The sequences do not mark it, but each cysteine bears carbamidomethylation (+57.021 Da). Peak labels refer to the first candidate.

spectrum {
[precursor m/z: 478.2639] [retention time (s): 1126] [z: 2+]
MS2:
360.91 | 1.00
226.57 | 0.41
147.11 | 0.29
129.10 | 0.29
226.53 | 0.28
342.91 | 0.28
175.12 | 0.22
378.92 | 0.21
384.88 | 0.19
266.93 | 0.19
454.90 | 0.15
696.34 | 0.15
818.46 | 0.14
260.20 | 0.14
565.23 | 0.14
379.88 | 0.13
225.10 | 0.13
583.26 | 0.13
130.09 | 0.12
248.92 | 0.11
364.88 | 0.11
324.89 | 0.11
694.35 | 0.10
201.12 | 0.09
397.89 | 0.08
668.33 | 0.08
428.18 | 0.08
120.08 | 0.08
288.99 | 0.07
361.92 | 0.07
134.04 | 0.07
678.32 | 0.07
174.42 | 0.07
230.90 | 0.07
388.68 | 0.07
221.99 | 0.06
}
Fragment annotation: y1 147.11, y2 260.20, y8 818.46, b2 225.10, b6 583.26, b7 696.34, y1-H2O 129.10, y1-NH3 130.09, b6-H2O 565.23, b7-H2O 678.32
Likeliest peptide: HSVDSGILK (secure)
Theoretical neutral mass: 954.5134 Da
Precursor mass error: -0.2 ppm
Bond coverage: 5 of 8
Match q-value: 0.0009
Measured neutral mass: 954.513 Da
Order not fixed by the main ion series: V3-G6

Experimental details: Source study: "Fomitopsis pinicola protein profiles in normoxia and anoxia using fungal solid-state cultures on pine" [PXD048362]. This sample is of Fomitopsis pinicola origin. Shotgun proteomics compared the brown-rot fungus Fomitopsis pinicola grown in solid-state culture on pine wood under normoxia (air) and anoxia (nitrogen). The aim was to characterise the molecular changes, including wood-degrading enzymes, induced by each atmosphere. Protease for the digest: trypsin. Acquired on Orbitrap Exploris 480.